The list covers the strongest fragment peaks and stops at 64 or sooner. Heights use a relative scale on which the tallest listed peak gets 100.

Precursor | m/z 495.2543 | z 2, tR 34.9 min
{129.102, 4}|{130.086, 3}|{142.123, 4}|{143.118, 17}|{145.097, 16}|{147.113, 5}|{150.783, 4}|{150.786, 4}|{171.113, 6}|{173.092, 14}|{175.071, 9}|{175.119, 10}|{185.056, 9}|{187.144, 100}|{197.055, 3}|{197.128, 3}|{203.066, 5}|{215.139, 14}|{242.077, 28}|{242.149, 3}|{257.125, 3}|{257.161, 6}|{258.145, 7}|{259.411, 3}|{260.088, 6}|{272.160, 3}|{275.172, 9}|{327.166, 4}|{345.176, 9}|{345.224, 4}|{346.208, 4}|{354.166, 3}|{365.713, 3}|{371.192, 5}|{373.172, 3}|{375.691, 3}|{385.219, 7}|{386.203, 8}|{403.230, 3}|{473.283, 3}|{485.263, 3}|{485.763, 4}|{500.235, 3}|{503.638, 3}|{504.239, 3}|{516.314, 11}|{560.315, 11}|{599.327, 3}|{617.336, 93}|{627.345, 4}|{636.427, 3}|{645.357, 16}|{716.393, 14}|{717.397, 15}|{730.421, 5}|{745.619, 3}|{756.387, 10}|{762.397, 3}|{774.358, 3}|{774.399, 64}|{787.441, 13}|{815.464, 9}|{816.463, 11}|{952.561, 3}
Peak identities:
  617.34 y6
  242.08 b3-H2O
  787.44 y8
  560.32 y5
  175.12 y1
  345.18 a4
  175.07 a2
  185.06 b2-H2O
  386.20 internal IGSQ
  385.22 y8-H2O^2
  258.15 internal SGI
  260.09 b3
  730.42 y7
  203.07 b2
  345.22 y3
  473.28 y4
  373.17 b4
  365.71 y7^2
  599.33 y6-H2O
Sequence: DSGIGSQGIR
Conf.: secure
Close rivals: none found
Chemical formula: C39H68N14O16
Mass error: +0.3 ppm
Protein match: NADP-dependent glyceraldehyde-3-phosphate dehydrogenase (CHLRE_12g556600v5, A0A2K3D5S6)
Residues: 465-474
Order not fixed by the main ion series: D1-S2, G8-I9

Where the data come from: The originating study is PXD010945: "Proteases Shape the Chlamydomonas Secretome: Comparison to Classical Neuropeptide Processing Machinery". The sample analysed here came from Chlamydomonas reinhardtii. Soluble mating secretome separated by SDS-PAGE, gel slices in-gel digested with trypsin; nanoUPLC C18 reversed-phase, 3-35% acetonitrile gradient, Orbitrap Fusion DDA; Mascot search. The sample: material: soluble secretome of mating gametes; extract: SDS-PAGE gel slice, tryptic digest. Peptides were generated by digestion with trypsin. MS instrument: Orbitrap Fusion.